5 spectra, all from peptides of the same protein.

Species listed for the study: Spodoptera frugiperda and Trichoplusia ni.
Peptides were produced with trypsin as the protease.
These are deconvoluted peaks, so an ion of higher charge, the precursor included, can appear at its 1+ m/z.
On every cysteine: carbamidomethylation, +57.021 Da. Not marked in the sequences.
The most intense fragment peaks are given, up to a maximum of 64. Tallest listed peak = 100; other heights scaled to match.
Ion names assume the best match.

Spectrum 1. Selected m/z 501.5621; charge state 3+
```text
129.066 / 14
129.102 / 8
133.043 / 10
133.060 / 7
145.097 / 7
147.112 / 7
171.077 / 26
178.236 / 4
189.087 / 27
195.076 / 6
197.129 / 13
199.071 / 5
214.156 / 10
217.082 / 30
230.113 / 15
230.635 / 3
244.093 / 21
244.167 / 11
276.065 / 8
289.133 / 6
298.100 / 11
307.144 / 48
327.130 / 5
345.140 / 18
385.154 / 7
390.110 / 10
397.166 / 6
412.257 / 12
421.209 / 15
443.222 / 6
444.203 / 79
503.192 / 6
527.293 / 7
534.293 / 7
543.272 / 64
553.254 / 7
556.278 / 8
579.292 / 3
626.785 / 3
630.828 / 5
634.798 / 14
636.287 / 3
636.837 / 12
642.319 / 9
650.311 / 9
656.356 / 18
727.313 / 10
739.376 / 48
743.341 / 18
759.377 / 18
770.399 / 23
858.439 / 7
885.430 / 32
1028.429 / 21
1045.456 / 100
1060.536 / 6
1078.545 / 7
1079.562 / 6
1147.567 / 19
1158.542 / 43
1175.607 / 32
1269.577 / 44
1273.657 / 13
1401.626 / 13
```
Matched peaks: 147.112 [y(1)], 307.144 [y(2)], 444.203 [y(3)], 543.272 [y(4)], 656.356 [y(5)], 770.399 [y(6)], 885.430 [y(7)], 1045.456 [y(8)], 1158.542 [y(9)], 1401.626 [y(11)], 217.082 [b(2)], 345.140 [b(3)], 129.102 [y(1)-H2O], 289.133 [y(2)-H2O], 1028.429 [y(8)-NH3], 1269.577 [y(10)-NH3], 634.798 [y(10)-H2O 2+], 199.071 [b(2)-H2O], 327.130 [b(3)-H2O], 189.087 [a(2)], 244.093 [internal-DQ], 276.065 [internal-CD], 298.100 [internal-HC], 390.110 [internal-CDN], 397.166 [internal-VHC], 503.192 [internal-LCDN], 133.043 [C(cam) immonium]
Rank 1: TDQLCDNIVHCK, high

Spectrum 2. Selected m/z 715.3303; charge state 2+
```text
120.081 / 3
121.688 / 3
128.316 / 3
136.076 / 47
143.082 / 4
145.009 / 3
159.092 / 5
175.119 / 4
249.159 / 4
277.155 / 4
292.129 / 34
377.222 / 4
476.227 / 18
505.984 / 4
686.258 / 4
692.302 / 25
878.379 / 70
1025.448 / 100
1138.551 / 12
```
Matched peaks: 175.119 [y(1)], 476.227 [y(3)], 692.302 [y(5)], 878.379 [y(6)], 1025.448 [y(7)], 292.129 [b(3)], 249.159 [internal-YL-CO], 277.155 [internal-YL], 120.081 [F immonium], 136.076 [Y immonium], 159.092 [W immonium]
Rank 1: AGYLFWTDWDR, high

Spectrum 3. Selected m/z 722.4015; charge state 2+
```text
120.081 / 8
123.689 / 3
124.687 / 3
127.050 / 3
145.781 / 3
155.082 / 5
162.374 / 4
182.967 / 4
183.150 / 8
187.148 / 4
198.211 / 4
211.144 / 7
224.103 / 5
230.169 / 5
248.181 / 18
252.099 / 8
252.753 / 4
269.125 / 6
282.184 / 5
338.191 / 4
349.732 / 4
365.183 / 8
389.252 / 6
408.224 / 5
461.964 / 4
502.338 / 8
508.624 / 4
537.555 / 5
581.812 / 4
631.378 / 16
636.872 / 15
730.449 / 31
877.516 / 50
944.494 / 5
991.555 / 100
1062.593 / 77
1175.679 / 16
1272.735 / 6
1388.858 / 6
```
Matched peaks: 389.252 [y(3)], 502.338 [y(4)], 631.378 [y(5)], 730.449 [y(6)], 877.516 [y(7)], 991.555 [y(8)], 1062.593 [y(9)], 1175.679 [y(10)], 1272.735 [y(11)], 636.872 [y(11) 2+], 269.125 [b(3)], 252.099 [b(3)-NH3], 365.183 [b(4)-NH3], 155.082 [internal-GP], 183.150 [internal-PL-CO], 211.144 [internal-PL], 282.184 [internal-PLA], 120.081 [F immonium]
Rank 1: NGPLANFVEIITR, high

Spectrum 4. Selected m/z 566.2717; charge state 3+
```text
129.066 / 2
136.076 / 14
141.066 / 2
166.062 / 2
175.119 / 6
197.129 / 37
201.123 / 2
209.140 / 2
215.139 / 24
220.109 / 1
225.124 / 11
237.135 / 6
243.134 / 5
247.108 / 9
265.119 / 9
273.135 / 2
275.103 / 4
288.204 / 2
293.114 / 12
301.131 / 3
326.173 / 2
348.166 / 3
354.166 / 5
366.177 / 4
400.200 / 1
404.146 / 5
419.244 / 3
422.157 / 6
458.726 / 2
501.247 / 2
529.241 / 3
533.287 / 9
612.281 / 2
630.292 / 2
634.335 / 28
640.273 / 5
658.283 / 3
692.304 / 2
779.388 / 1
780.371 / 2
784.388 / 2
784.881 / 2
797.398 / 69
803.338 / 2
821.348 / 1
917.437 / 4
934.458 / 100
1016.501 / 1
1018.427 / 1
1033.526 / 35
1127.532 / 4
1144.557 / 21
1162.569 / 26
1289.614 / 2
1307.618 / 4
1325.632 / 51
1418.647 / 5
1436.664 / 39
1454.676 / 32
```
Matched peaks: 175.119 [y(1)], 288.204 [y(2)], 419.244 [y(3)], 533.287 [y(4)], 634.335 [y(5)], 797.398 [y(6)], 934.458 [y(7)], 1033.526 [y(8)], 1162.569 [y(9)], 1325.632 [y(10)], 1454.676 [y(11)], 784.388 [y(12) 2+], 243.134 [b(2)], 779.388 [y(6)-H2O], 780.371 [y(6)-NH3], 917.437 [y(7)-NH3], 458.726 [y(7)-H2O 2+], 1016.501 [y(8)-NH3], 1144.557 [y(9)-H2O], 1307.618 [y(10)-H2O], 1436.664 [y(11)-H2O], 225.124 [b(2)-H2O], 354.166 [b(3)-H2O], 215.139 [a(2)], 209.140 [internal-VH-CO], 237.135 [internal-VH], 247.108 [internal-YT-H2O], 265.119 [internal-YT], 273.135 [internal-HY-CO], 275.103 [internal-EY-H2O], 293.114 [internal-EY], 301.131 [internal-HY], 348.166 [internal-EVH-H2O], 366.177 [internal-EVH], 400.200 [internal-VHY], 404.146 [internal-EYE-H2O], 422.157 [internal-EYE], 501.247 [internal-VHYT], 529.241 [internal-YEVH], 136.076 [Y immonium]
Rank 1: ELEYEVHYTNMIR, high

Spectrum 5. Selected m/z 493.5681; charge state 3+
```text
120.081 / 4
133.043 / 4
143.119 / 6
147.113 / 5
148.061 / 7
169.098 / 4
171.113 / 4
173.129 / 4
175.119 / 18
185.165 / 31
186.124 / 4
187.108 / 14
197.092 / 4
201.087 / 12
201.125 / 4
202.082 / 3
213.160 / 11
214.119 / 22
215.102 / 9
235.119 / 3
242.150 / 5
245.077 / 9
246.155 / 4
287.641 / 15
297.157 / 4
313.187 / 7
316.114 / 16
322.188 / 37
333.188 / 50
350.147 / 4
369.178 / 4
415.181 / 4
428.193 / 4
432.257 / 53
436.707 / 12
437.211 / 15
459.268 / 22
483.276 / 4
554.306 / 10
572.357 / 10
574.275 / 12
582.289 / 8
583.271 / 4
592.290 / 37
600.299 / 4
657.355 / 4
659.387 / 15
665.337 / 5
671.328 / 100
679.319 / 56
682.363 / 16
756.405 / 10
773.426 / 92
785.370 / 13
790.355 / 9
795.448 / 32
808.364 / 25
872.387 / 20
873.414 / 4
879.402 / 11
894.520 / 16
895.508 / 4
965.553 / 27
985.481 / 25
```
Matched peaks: 175.119 [y(1)], 246.155 [y(2)], 333.188 [y(3)], 432.257 [y(4)], 592.290 [y(5)], 679.319 [y(6)], 808.364 [y(7)], 879.402 [y(8)], 214.119 [b(2)], 313.187 [b(3)], 600.299 [b(6)], 671.328 [b(7)], 574.275 [y(5)-H2O], 287.641 [y(5)-H2O 2+], 790.355 [y(7)-H2O], 197.092 [b(2)-NH3], 582.289 [b(6)-H2O], 583.271 [b(6)-NH3], 186.124 [a(2)], 169.098 [internal-VS-H2O], 187.108 [internal-VS], 201.087 [internal-AE], 133.043 [C(cam) immonium]
Rank 1: VNVESAAESCVSAR, high

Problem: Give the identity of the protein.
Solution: Sortilin-related receptor (LOC113495973, A0A7E5VR08, Trichoplusia ni).